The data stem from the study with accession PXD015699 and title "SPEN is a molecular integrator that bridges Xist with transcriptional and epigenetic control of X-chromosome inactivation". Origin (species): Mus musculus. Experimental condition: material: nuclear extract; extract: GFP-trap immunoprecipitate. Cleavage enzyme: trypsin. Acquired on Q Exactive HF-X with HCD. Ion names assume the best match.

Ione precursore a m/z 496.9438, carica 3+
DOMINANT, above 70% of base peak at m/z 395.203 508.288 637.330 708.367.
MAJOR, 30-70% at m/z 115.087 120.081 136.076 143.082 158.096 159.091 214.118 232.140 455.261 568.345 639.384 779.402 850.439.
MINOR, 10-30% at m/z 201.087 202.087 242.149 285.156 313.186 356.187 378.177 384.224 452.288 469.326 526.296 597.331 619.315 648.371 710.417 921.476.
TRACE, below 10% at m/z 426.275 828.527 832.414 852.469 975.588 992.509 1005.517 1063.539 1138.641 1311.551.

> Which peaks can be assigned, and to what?
115.09: AA-CO internal
136.08: imm(Y)
143.08: AA internal
201.09: AE internal
214.12: AAA internal
232.14: y(2)
242.15: GLA internal
285.16: AAAA internal
313.19: GLAA internal
378.18: y(3)-NH3
395.20: y(3)
426.28: b(5)
508.29: y(4)
568.35: b(7)
619.32: y(5)-H2O
637.33: y(5)
639.38: b(8)
708.37: y(6)
710.42: b(9)
779.40: y(7)
850.44: y(8)
921.48: y(9)
992.51: y(10)
1063.54: y(11)

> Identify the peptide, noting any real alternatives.
LGLAAAAAAAAELYGR - high

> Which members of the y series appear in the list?
y2, y3, y4, y5, y6, y7, y8, y9, y10 and y11.

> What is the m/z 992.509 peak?
You are looking at y(10) at m/z 992.509, which corresponds to the last 10 residues (AAAAAELYGR), charge 1+.